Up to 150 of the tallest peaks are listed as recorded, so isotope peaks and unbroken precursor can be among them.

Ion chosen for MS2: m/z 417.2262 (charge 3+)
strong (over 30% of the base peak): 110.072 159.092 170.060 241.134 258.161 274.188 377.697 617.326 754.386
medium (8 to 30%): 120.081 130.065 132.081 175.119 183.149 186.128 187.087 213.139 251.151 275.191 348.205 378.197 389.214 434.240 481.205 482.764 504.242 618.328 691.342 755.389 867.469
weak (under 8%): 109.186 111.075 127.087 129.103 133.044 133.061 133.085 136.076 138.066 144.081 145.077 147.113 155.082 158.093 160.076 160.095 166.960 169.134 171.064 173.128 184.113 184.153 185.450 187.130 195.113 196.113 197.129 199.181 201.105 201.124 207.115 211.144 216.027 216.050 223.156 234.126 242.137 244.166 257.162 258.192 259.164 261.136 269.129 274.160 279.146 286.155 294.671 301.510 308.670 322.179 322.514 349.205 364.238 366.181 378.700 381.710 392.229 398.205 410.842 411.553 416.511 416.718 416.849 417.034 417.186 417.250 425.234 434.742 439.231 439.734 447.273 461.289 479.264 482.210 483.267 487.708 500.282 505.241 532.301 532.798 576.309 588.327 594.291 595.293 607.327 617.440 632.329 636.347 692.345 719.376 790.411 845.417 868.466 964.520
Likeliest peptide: WVPLHLDDVR (99%)
Chemical formula: C58H88N16O15 | Intensity explained: 68% | Cleavages seen: 9 of 9 | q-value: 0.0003 | Stretches of unproven order: none
Marked peaks:
274.19: y2
258.16: a2
377.70: y6^2
110.07: H immonium
617.33: y5
754.39: y6
159.09: W immonium
482.76: y8^2
481.21: int. HLDD
183.15: int. PL-CO
504.24: y4
175.12: y1
251.15: int. LH
378.20: y6^2 isotope
691.34: int. PLHLDD
348.21: int. PLH
867.47: y7
275.19: y2 isotope
755.39: y6 isotope
618.33: y5 isotope
389.21: y3
434.24: y7^2
483.27: y8^2 isotope
259.16: a2 isotope
223.16: int. LH-CO
211.14: int. PL
692.35: int. PLHLDD isotope
532.30: y9^2
195.11: y3^2
169.13: int. VP-CO
482.21: int. HLDD isotope
434.74: y7^2 isotope
411.55: precursor-NH3^3
479.26: int. LHLD
197.13: int. VP
286.16: b2
158.09: y1-NH3
160.10: W immonium isotope
868.47: y7 isotope
532.80: y9^2 isotope
461.29: int. PLHL
378.70: y6^2 2nd isotope
322.18: y8^3
964.52: y8
257.16: y2-NH3
111.08: H immonium isotope
425.23: y7-H2O^2
322.51: y8^3 isotope
505.24: y4 isotope
364.24: int. LHL
349.21: int. PLH isotope
184.15: int. PL-CO isotope
447.27: int. VPLH

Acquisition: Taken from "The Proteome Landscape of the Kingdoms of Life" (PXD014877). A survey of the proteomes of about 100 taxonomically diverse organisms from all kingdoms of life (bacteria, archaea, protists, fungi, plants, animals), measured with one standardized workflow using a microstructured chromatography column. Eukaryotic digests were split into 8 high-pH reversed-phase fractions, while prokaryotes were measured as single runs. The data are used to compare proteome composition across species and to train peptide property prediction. Sample conditions: organism: Gallus gallus; fraction: high-pH fraction 7. Digest: trypsin. Peptides were fragmented with HCD and the spectra were recorded on Q Exactive.